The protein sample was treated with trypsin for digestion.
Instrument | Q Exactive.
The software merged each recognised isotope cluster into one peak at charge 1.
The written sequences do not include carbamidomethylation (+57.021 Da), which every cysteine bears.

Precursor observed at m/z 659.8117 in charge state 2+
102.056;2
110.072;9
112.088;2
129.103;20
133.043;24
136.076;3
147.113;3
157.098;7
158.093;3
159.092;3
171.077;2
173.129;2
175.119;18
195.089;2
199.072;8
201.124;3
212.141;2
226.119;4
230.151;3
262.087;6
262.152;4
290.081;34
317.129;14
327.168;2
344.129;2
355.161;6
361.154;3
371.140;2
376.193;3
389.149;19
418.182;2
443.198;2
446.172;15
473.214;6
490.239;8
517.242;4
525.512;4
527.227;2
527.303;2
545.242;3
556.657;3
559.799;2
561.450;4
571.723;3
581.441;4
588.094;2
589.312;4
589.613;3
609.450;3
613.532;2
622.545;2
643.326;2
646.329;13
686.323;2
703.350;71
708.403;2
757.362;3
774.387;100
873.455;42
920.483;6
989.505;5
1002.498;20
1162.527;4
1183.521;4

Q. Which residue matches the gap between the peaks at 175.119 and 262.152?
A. With a residue mass of 87.032, serine (S) matches the gap of 87.033.

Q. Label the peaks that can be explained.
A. 102.06 [immonium E], 112.09 [immonium R-NH3], 129.10 [a_2], 133.04 [immonium C(cam)], 157.10 [b_2], 158.09 [y_1-NH3], 175.12 [y_1], 262.09 [CE-CO internal], 262.15 [y_2], 290.08 [CE internal], 317.13 [b_3], 371.14 [VCE-H2O internal], 376.19 [y_3], 389.15 [VCE internal], 446.17 [b_4], 473.21 [y_4-NH3], 490.24 [y_4], 517.24 [a_5], 527.23 [b_5-H2O], 545.24 [b_5], 589.31 [y_5], 646.33 [y_6], 686.32 [y_7-NH3], 703.35 [y_7], 757.36 [y_8-NH3], 774.39 [y_8], 873.46 [y_9], 1002.50 [y_10], 1162.53 [y_11]

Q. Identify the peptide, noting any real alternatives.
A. GVCEVAGGVNNSR
Confidence: 0.99

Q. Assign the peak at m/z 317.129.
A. That's b_3 at m/z 317.129, in other words the first 3 residues (GVC), charge 1+.

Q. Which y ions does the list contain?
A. y1, y2, y3, y4, y5, y6, y7, y8, y9, y10 and y11.

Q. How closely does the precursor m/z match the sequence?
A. m/z (calc) = 659.8121; error = -0.5 ppm.

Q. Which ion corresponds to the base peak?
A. That's y_8 at m/z 774.387, in other words the last 8 residues (AGGVNNSR), charge 1+.